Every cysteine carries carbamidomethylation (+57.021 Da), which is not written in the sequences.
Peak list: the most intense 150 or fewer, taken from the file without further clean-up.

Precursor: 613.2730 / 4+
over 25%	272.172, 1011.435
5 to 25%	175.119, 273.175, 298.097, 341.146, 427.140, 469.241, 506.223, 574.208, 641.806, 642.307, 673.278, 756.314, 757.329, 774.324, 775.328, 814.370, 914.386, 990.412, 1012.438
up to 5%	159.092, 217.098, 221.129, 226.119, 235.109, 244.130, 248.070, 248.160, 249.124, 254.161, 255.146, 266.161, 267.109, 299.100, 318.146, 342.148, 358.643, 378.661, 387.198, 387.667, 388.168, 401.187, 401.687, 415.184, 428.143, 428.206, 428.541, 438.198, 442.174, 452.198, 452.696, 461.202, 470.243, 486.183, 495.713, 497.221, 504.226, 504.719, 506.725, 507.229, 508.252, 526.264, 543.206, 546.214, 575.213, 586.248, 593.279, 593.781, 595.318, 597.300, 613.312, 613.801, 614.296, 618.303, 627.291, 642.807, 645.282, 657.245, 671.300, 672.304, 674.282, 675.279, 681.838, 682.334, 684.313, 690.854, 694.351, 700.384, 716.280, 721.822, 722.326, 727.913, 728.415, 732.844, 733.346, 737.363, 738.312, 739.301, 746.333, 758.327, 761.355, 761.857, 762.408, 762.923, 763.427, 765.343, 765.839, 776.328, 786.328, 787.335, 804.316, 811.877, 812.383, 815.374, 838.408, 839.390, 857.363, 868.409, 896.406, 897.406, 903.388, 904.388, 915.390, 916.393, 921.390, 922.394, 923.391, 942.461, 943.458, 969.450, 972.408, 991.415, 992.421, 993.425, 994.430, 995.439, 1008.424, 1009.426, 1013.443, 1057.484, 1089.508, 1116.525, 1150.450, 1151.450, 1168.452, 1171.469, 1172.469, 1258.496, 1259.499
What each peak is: y1 +R 175.119 | y2 +P 272.172 | y3 +D 387.198 | y8 814.370 | y9 +K 942.461 | y10 +D 1057.484 | y12(2+) +GA 593.279 | y13(2+) +P 641.806 | y13(3+) 428.206 | y14(2+) +C 721.822 | y15(2+) +S 765.343 | b2 +CH 298.097 | b3 +E 427.140 | b4 +F 574.208 | b5 +V 673.278 | b6 +T 774.324 | b6(2+) 387.667 | b7 +F 921.390 | b7(2+) 461.202 | b8 +S 1008.424 | b8(2+) 504.719 | b9 +C 1168.452 | y2-H2O 254.161 | y2-NH3 255.146 | b6-H2O 756.314 | b6-H2O(2+) 378.661 | b7-H2O 903.388 | b7-H2O(2+) 452.198 | b8-H2O 990.412 | b8-H2O(2+) 495.713 | b9-H2O 1150.450 | a4 546.214 | a5 645.282 | a6 746.333 | int FS-H2O 217.098 | int TF-CO 221.129 | int PGA 226.119 | int FS 235.109 | int DK 244.130 | int SC 248.070 | int TF 249.124 | int HE 267.109 | int PGAD 341.146 | int PGADK 469.241 | int PASDD 486.183 | int PGADKG 526.264 | y2 iso1 273.175 | b2 iso1 299.100 | int PGAD iso1 342.148 | b6(2+) iso1 388.168 | b3 iso1 428.143 | y13(3+) iso1 428.541 | b7-H2O(2+) iso1 452.696 | int PGADK iso1 470.243 | b4 iso1 575.213 | y12(2+) iso1 593.781 | y13(2+) iso1 642.307 | y13(2+) iso2 642.807 | b5 iso1 674.282 | y14(2+) iso1 722.326 | y15(2+) iso1 765.839 | b6 iso1 775.328 | b6 iso2 776.328 | y8 iso1 815.374 | b7-H2O iso1 904.388 | b7 iso1 922.394 | b7 iso2 923.391 | y9 iso1 943.458 | b8-H2O iso1 991.415 | b8-H2O iso2 992.421 | b8 iso1 1009.426 | b9-H2O iso1 1151.450
Top hit: CHEFVTFSCPGADKGPASDDPR
Est. probability: 90%
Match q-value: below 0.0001; From protein: Protein kinase C beta type (Prkcb, P68404); Order not shown by the fragments: C1-H2, G11-A12, G15-D19

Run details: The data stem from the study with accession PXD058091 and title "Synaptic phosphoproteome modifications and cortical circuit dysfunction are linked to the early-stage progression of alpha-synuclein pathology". Source species: Mus musculus. Experimental condition: strain: C57; material: sensorimotor cortex homogenate; treatment: alpha-synuclein preformed fibrils; time: 3 months post-injection; extract: phosphopeptide enrichment (PolyMAC). The protease used was trypsin. These are HCD spectra acquired on Orbitrap Fusion Lumos.